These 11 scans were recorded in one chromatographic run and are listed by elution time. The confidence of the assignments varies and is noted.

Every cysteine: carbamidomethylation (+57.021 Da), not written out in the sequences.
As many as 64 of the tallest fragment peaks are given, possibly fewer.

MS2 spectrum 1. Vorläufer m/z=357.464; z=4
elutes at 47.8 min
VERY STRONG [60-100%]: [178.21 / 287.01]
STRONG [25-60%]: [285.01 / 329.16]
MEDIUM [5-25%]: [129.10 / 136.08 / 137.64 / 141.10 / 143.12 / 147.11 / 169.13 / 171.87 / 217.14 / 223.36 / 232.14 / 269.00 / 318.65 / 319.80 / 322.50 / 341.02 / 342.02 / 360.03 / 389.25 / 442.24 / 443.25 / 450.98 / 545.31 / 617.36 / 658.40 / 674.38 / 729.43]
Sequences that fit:
1. GRDIVVLGVEK[GG]K [90%]
Modified residues: a diglycine remnant of ubiquitin on K11 | Backbone bonds with an ion: 6 of 11
What each peak is: 129.10 y1-H2O, 147.11 y1, 329.16 b3, 389.25 y2, 442.24 b4, 617.36 y4, 674.38 y5

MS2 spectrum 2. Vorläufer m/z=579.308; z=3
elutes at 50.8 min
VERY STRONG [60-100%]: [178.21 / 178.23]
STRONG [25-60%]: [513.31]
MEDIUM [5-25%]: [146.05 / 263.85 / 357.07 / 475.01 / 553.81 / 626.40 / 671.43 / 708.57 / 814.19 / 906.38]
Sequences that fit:
1. NTGHK[GG]IETDLPQIR [60%]
What each peak is: 513.31 y4, 626.40 y5

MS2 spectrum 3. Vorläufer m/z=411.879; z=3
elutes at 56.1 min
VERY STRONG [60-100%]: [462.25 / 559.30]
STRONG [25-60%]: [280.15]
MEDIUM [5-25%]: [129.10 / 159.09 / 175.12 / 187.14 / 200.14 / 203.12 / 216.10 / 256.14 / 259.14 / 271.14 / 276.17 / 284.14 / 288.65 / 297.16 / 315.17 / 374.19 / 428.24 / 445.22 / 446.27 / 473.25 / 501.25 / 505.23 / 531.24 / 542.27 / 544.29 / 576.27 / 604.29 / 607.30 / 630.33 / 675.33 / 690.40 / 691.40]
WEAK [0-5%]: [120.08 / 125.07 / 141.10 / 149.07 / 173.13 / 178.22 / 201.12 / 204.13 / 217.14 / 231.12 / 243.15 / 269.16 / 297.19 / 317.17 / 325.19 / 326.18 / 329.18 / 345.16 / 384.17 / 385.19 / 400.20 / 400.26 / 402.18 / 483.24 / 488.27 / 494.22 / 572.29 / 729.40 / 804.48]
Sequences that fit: no confident match

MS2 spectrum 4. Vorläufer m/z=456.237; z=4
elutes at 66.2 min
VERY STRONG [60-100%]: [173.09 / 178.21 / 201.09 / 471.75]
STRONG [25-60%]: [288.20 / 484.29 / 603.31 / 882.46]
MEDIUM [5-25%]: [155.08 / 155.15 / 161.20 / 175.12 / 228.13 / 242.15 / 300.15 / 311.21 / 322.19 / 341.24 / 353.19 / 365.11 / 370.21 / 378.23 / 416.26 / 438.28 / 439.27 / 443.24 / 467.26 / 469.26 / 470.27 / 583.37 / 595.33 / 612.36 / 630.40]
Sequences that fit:
1. ALHFYTFPK[GG]DAELR [90%]
Modified residues: a diglycine remnant of ubiquitin on K9 | Backbone bonds with an ion: 6 of 13
What each peak is: 175.12 y1, 288.20 y2, 322.19 b3, 469.26 b4, 470.27 y4-H2O, 471.75 y7^2+, 603.31 y5

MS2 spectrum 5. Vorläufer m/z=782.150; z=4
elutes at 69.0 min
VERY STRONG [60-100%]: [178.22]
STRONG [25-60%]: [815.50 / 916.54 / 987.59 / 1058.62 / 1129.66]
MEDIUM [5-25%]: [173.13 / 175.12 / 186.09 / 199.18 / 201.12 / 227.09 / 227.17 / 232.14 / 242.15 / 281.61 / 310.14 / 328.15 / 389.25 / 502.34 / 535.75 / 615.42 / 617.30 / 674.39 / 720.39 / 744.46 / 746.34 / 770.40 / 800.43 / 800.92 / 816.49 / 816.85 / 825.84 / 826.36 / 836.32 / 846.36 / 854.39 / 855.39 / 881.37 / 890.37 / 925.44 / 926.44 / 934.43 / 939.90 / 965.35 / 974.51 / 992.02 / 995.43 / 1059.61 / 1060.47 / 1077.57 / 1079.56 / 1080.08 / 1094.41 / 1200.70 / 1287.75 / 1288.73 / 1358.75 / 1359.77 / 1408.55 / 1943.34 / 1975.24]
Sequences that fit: not identified

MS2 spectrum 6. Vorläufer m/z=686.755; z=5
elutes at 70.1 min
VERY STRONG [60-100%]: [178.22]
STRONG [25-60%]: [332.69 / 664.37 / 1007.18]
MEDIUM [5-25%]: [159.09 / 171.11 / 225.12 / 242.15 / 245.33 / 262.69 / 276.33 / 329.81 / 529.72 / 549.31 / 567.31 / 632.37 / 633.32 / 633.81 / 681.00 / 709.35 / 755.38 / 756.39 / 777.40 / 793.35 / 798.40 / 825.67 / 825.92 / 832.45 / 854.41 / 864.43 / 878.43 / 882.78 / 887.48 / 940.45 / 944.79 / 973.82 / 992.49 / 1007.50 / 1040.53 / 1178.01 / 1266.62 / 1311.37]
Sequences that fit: no reliable match

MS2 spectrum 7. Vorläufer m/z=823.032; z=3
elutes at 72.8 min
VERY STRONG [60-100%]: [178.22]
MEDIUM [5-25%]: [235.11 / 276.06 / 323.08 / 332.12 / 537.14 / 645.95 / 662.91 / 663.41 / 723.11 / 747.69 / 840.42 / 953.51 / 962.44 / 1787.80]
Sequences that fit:
1. DCFTCSNCK[GG]QVIGTGSFFPK [60%]
What each peak is: 276.06 b2, 840.42 y8, 953.51 y9

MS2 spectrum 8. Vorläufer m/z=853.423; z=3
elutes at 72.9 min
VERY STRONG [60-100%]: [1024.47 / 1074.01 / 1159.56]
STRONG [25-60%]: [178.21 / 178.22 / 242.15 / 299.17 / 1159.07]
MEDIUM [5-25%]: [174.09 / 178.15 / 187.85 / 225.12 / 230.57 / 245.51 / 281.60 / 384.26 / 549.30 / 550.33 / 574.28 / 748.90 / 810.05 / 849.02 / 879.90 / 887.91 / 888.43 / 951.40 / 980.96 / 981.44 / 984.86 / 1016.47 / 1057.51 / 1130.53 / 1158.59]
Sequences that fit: not identified

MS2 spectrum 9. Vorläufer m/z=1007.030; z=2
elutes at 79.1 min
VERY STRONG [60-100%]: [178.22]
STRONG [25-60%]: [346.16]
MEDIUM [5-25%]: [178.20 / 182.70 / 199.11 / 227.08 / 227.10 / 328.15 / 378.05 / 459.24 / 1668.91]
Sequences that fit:
1. AILNDTK[GG]LTDINQLPET [60%]
What each peak is: 328.15 y3-H2O, 346.16 y3, 459.24 y4

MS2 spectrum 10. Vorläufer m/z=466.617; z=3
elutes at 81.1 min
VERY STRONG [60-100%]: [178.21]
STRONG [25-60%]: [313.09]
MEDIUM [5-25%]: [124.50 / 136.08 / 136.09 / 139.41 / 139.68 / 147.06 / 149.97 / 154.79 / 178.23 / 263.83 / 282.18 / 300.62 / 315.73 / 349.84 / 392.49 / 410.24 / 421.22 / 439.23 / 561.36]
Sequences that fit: none found

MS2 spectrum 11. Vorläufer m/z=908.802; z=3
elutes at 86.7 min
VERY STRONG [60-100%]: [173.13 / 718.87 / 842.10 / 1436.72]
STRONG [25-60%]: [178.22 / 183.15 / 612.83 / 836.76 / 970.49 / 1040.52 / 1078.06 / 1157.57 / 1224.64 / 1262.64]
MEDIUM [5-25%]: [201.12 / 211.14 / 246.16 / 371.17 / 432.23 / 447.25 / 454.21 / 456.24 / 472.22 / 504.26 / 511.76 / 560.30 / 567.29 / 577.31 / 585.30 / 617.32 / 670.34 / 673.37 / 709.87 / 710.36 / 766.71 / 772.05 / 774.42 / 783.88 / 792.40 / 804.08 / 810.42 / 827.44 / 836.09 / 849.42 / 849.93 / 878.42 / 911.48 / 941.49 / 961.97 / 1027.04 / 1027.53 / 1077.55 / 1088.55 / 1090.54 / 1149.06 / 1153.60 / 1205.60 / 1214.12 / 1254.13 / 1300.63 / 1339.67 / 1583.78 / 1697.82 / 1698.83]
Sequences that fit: no peptide assigned

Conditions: Organism(s): Homo sapiens. Experimental condition: strain: HEK293T; material: cells; genotype: mysterin RING finger mutant (H4014N) overexpression; extract: K-ε-GG ubiquitin remnant peptide enrichment. The digestion used trypsin. Fragmentation was carried out by HCD, with Orbitrap Fusion Lumos as the instrument.